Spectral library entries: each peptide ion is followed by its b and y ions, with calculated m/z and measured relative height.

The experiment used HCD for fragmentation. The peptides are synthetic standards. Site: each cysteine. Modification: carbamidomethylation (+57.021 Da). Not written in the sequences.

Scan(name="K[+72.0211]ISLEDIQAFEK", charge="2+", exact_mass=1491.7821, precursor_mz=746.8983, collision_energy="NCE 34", m_z=np.array([147.113,276.155,314.207,401.239,423.224,490.240,494.261,514.324,622.320,735.404,758.393,850.430,871.477,979.473,1070.573,1092.557,1179.589,1292.673]), rel=np.array([7,9,30,24,23,2,32,1,17,17,7,19,1,25,1,16,100,11]), ann=["y1","y2","b2","b3","y3","y8^2+","y4","b4","y5","y6","b6","y7","b7","y8","b9","y9","y10","y11"])

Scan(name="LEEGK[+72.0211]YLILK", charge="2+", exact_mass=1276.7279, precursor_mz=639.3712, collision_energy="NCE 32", m_z=np.array([147.113,243.134,260.197,315.161,372.177,373.281,425.276,486.365,518.308,649.428,792.377,849.544,905.461,906.566,1035.609,1164.651]), rel=np.array([53,100,39,4,15,35,3,21,1,21,5,4,4,40,76,12]), ann=["y1","b2","y2","b5^2+","b3","y3","y6^2+","y4","y8^2+","y5","b6","y6","b7","y7","y8","y9"])

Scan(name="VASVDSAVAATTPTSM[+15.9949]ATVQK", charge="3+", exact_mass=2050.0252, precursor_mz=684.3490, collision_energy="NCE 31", m_z=np.array([147.113,171.113,258.145,275.171,347.184,357.213,374.240,472.240,475.287,489.750,540.274,546.325,559.272,626.316,630.309,661.835,693.360,711.369,729.378,780.392,800.415,871.452,881.440,897.451,976.486,978.492,1079.540,1170.600,1180.588,1322.662]), rel=np.array([49,88,54,13,2,1,11,13,7,100,2,17,5,24,35,1,8,27,21,32,6,6,27,1,2,71,6,3,7,1]), ann=["y1","b2","b3","y2","y6^2+","b4","y3","b5","y4","y9^2+","y10^2+","y5","b6","y12^2+","b7","y13^2+","y6","y14^2+","b8","y7","b9","b10","y8","y18^2+","y20^2+","y9","y10","b13","y11","y13"])

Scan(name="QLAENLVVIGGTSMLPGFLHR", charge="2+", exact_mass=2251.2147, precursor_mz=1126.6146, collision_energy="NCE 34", m_z=np.array([175.119,242.150,313.187,425.262,442.230,726.405,768.425,839.489,1158.609,1215.630,1272.652,1385.736,1484.804,1583.873]), rel=np.array([44,26,10,8,10,37,9,11,12,23,100,65,74,24]), ann=["y1","b2","b3","y3","b4","y6","b7","y7","y10","y11","y12","y13","y14","y15"])

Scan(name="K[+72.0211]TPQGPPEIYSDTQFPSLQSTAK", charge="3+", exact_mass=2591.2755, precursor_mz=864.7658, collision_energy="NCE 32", m_z=np.array([147.113,218.150,264.145,302.171,319.198,341.182,367.706,389.708,399.224,406.230,416.232,454.230,489.766,510.772,527.282,534.288,584.304,592.303,635.819,647.372,681.357,693.333,734.404,743.857,807.886,831.457,843.423,907.452,907.944,956.470,973.463,978.525,1004.997,1020.536,1033.507,1094.034,1106.584,1137.550,1146.063,1183.599,1196.587,1207.632,1270.631,1322.659,1385.658,1409.691,1486.706,1572.754,1614.765,1761.833]), rel=np.array([7,5,1,21,4,3,1,4,1,15,23,6,7,2,11,10,14,2,1,5,4,1,14,2,1,100,1,14,1,2,1,36,1,12,2,1,8,1,2,7,1,4,1,3,2,6,1,1,1,1]), ann=["y1","y2","b4^2+","b2","y3","b6^2+","y7^2+","b7^2+","b3","y4","y8^2+","b8^2+","y9^2+","b9^2+","b4","y5","b5","b10^2+","b11^2+","y6","b6","b12^2+","y7","b13^2+","b14^2+","y8","y15^2+","b8","y16^2+","y17^2+","b17^2+","y9","y18^2+","b9","y19^2+","b19^2+","y10","b20^2+","y21^2+","b10","y22^2+","y11","b11","y12","b12","y13","b13","y14","b14","b15"])

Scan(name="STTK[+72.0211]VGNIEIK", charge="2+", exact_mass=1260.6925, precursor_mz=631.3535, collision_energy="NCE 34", m_z=np.array([147.113,189.087,260.197,290.135,389.239,486.790,490.251,502.324,537.314,589.319,616.366,673.388,772.456,873.468,972.572,1073.620]), rel=np.array([22,17,29,1,15,6,7,9,6,3,6,98,100,2,34,26]), ann=["y1","b2","y2","b3","y3","y8^2+","b4","y4","y9^2+","b5","y5","y6","y7","b8","y8","y9"])